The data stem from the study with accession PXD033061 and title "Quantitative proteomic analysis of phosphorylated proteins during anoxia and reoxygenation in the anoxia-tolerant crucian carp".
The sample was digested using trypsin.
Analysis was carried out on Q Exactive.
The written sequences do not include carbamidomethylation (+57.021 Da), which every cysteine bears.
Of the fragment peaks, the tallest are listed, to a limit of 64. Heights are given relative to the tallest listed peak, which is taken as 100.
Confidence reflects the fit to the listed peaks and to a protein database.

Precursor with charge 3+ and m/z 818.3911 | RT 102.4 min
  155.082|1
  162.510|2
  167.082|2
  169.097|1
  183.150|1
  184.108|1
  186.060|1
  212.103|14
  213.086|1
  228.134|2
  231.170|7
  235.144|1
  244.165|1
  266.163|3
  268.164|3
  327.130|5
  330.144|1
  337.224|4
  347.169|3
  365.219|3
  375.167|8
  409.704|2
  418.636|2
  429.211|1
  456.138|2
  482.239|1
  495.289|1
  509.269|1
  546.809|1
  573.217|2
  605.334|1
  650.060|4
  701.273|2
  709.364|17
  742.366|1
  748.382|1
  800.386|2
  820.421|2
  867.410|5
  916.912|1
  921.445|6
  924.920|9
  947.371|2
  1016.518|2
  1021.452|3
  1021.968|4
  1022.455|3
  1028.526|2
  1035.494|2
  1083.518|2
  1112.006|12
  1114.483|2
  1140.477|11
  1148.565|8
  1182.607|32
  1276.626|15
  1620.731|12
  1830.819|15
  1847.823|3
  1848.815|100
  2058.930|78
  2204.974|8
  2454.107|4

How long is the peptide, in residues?
It has 22 residues.

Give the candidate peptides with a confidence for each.
HKTDLNPDNLQGGDDLDPNYVL
Chance of being right: 99%

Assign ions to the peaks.
1848.815 (b17); 709.364 (b6); 1276.626 (b11); 1830.819 (b17-H2O); 212.103 (int. NP); 1112.006 (b20²⁺); 1620.731 (b15); 924.920 (b17²⁺); 2204.974 (b20-H2O); 375.167 (int. PNY); 1148.565 (b10); 231.170 (y2); 921.445 (b8); 867.410 (b16²⁺); 327.130 (int. NPD); 1021.968 (b19-NH3²⁺); 266.163 (b2); 1021.452 (b19-H2O²⁺); 1035.494 (b9); 228.134 (int. LN); 605.334 (y5); 184.108 (b3²⁺); 213.086 (int. PD); 482.239 (b4)

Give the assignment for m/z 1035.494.
m/z 1035.494 is labelled b9, which refers to the first 9 residues (HKTDLNPDN), charge 1+.

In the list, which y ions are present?
y2 and y5.

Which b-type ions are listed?
b2, b3, b4, b6, b8, b9, b10, b11, b15, b16, b17 and b20.